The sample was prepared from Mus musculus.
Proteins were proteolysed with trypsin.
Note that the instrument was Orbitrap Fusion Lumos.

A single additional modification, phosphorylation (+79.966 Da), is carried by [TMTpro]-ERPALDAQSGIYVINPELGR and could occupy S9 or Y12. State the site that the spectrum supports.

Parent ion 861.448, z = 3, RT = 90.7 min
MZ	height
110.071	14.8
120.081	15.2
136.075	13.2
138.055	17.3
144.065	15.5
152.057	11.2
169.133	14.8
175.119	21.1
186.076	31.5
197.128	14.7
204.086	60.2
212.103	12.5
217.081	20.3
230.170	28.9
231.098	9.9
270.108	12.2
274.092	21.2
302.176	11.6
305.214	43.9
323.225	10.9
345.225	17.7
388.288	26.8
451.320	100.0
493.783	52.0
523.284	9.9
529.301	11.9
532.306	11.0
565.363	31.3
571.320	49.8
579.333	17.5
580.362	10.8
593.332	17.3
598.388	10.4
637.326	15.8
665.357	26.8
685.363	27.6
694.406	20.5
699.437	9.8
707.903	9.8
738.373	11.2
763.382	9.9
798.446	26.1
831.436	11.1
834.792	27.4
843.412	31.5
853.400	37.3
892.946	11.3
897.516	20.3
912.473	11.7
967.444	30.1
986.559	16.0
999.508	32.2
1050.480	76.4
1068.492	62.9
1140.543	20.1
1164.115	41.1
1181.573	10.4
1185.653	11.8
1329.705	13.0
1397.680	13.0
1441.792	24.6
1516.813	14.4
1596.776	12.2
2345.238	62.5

The site is Y12, and the peptide is written [TMTpro]-ERPALDAQSGIY[Phospho]VINPELGR. Modification at Y12 explains b10²⁺ at 665.357, y9 at 1140.543 and b10 at 1329.705; modification at S9 does not.

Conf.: near certain, 99%
Peak annotations: immonium Y 136.075, y1 175.119, tag ion 305.214, y3 345.225, b6²⁺ 493.783, b7²⁺ 529.301, y5 571.320, b8²⁺ 593.332, b10²⁺ 665.357, y6 685.363, y7 798.446, b12²⁺ 843.412, b13²⁺ 892.946, y8 897.516, b6 986.559, y9 1140.543, b8 1185.653, b10 1329.705, y12 1397.680, y14 1596.776